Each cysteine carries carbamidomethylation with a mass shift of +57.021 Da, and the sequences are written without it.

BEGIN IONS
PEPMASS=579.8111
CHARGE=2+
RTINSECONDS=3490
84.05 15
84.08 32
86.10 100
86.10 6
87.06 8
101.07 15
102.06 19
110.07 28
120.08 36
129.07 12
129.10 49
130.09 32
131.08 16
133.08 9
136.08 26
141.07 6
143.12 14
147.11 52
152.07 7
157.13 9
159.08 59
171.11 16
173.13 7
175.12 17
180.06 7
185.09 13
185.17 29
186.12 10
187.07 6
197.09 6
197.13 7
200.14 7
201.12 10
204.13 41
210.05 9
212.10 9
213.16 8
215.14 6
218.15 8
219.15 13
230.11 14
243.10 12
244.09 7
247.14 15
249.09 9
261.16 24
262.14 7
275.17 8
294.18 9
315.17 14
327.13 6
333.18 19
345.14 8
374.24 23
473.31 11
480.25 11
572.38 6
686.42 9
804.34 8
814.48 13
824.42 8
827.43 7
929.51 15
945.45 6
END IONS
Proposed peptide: TGADGANVVLGGK - 99%
Mods: none; Chemical formula: C48H83N15O18; Calculated mass: 1157.6041 Da; Precursor mass error: +3.1 ppm; Share of listed intensity explained: 62%; Cleavages seen: 10 of 12; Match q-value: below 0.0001; Source protein: Multifunctional fusion protein (alh-6, G5EC31); Residues: 408-420; Observed mass: 1157.608 Da
Fragment matches: 86.10 = imm. L/I; 159.08 = b2; 147.11 = y1; 129.10 = y1-H2O; 204.13 = y2; 130.09 = y1-NH3; 84.08 = imm. K-NH3; 185.17 = internal VL-CO; 261.16 = y3; 374.24 = y4; 171.11 = internal LG; 131.08 = a2; 101.07 = internal GA-CO; 929.51 = y10; 143.12 = internal LG-CO; 230.11 = b3; 814.48 = y9; 129.07 = internal GA; 473.31 = y5; 186.12 = y2-H2O; 686.42 = y7; 212.10 = b3-H2O; 345.14 = b4; 87.06 = imm. N; 213.16 = internal VL; 244.09 = internal GAD; 187.07 = internal AD; 141.07 = b2-H2O; 572.38 = y6; 327.13 = b4-H2O

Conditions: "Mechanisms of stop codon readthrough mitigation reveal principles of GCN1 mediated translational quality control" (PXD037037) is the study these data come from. The study covers Caenorhabditis elegans and Homo sapiens. The digestion used trypsin. Instrument and fragmentation method: Q Exactive HF, HCD.